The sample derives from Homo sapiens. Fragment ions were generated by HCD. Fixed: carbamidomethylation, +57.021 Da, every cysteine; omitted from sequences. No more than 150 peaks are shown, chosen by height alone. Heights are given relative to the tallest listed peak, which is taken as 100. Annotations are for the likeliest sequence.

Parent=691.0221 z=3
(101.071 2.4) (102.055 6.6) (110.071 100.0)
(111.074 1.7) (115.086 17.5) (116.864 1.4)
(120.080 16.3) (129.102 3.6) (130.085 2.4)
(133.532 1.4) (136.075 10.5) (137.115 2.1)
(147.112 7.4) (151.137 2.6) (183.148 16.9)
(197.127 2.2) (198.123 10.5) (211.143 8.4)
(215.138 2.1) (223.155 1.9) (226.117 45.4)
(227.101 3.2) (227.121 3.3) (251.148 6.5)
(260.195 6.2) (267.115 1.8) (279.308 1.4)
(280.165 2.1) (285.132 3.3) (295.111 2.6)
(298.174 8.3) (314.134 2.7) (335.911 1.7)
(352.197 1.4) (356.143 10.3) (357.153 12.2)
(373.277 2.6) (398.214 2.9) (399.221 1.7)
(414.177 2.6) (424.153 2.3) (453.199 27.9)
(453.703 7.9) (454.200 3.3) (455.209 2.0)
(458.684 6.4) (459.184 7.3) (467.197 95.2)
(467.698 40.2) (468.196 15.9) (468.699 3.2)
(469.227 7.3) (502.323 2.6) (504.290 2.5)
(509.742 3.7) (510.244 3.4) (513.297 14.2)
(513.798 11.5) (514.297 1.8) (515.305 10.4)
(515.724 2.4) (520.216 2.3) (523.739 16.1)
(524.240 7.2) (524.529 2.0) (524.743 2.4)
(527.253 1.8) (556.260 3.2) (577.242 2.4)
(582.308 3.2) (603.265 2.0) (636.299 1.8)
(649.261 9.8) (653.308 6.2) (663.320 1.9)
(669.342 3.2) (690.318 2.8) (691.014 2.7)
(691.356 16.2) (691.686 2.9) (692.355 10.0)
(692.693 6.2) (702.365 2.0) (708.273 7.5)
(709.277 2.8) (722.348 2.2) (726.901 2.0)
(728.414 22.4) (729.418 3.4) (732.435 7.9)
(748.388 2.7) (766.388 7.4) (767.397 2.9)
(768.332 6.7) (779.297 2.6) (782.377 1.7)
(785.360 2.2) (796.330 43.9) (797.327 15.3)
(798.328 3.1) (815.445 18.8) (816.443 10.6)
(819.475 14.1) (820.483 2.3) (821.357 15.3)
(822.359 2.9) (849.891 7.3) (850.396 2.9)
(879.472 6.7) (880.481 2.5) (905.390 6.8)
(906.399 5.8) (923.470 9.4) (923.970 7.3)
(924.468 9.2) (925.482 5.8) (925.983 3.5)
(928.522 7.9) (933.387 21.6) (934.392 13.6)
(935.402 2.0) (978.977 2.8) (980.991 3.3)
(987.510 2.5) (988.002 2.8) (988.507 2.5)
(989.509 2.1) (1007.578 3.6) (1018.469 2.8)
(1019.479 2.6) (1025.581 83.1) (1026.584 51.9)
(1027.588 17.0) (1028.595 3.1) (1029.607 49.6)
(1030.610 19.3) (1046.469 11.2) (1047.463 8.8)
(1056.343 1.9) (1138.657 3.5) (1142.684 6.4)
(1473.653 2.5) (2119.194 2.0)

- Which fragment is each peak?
  147.11 (y1+ +K), 260.20 (y2+ +L), 373.28 (y3+ +L), 502.32 (y4+ +E), 728.41 (y6+ +PE), 815.45 (y7+ +S), 928.52 (y8+ +L), 1025.58 (y9+ +P), 513.30 (y9++), 1138.66 (y10+ +L), 923.47 (y15++), 226.12 (b2+ +PQ), 357.15 (b3+ +M), 520.22 (b4+ +Y), 649.26 (b5+ +E), 796.33 (b6+ +F), 933.39 (b7+ +H), 467.20 (b7++), 1046.47 (b8+ +L), 523.74 (b8++), 849.89 (b14++), 129.10 (y1-H2O+), 130.09 (y1-NH3+), 1007.58 (y9-H2O+), 504.29 (y9-H2O++), 779.30 (b6-NH3+), 458.68 (b7-NH3++), 663.32 (b11-H2O++), 198.12 (a2+), 768.33 (a6+), 905.39 (a7+), 1018.47 (a8+), 183.15 (internal LP-CO), 211.14 (internal LP), 223.16 (internal HL-CO), 227.10 (internal PE), 251.15 (internal HL), 267.12 (internal MY-CO), 280.17 (internal PLS-H2O), 285.13 (internal FH), 295.11 (internal MY), 298.17 (internal PLS), 314.13 (internal SPE), 356.14 (internal PEE), 398.21 (internal FHL), 414.18 (internal EFH), 424.15 (internal MYE), 469.23 (internal PEEL), 582.31 (internal PEELL), 653.31 (internal PLSPEE), 101.07 (Imm-Q), 102.06 (Imm-E), 110.07 (Imm-H), 120.08 (Imm-F), 136.08 (Imm-Y), 111.07 (Imm-H M+1), 227.12 (b2+ M+1), 399.22 (internal FHL M+1), 459.18 (b7-NH3++ M+1), 467.70 (b7++ M+1), 468.20 (b7++ M+2), 468.70 (b7++ M+3), 513.80 (y9++ M+1), 514.30 (y9++ M+2), 524.24 (b8++ M+1), 524.74 (b8++ M+2), 729.42 (y6+ M+1), 797.33 (b6+ M+1), 798.33 (b6+ M+2), 816.44 (y7+ M+1), 850.40 (b14++ M+1), 906.40 (a7+ M+1), 923.97 (y15++ M+1), 924.47 (y15++ M+2), 934.39 (b7+ M+1), 935.40 (b7+ M+2), 1019.48 (a8+ M+1), 1026.58 (y9+ M+1), 1027.59 (y9+ M+2), 1028.60 (y9+ M+3), 1047.46 (b8+ M+1)

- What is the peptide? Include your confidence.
  PQMYEFHLPLSPEELLK
Confidence in the match: 0.99
Close rivals: none found

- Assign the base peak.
  m/z 110.071 represents Imm-H, namely the immonium ion of histidine.

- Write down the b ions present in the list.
  b2, b3, b4, b5, b6, b7, b8 and b14.